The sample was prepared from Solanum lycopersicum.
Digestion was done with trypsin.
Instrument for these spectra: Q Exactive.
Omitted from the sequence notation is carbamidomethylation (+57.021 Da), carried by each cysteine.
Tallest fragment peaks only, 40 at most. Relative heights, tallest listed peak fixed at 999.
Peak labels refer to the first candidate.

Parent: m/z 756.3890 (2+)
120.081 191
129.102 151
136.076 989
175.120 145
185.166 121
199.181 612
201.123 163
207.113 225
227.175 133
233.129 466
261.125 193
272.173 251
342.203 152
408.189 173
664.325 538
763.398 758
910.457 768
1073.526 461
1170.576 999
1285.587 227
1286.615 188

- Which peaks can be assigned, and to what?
  175.120 = y1 +R, 272.173 = y2 +P, 664.325 = y5 +FMN, 763.398 = y6 +V, 910.457 = y7 +F, 1073.526 = y8 +Y, 1170.576 = y9 +P, 227.175 = b2 +LL, 342.203 = b3 +D, 199.181 = a2, 233.129 = int. PY-CO, 261.125 = int. PY, 120.081 = Imm-F, 136.076 = Imm-Y

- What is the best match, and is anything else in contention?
  LLDPYFVFMNPR
Conf.: secure

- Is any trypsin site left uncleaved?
  Missed sites: 0.

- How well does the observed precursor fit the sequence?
  The error is -0.5 ppm, given a calculated m/z of 756.3894.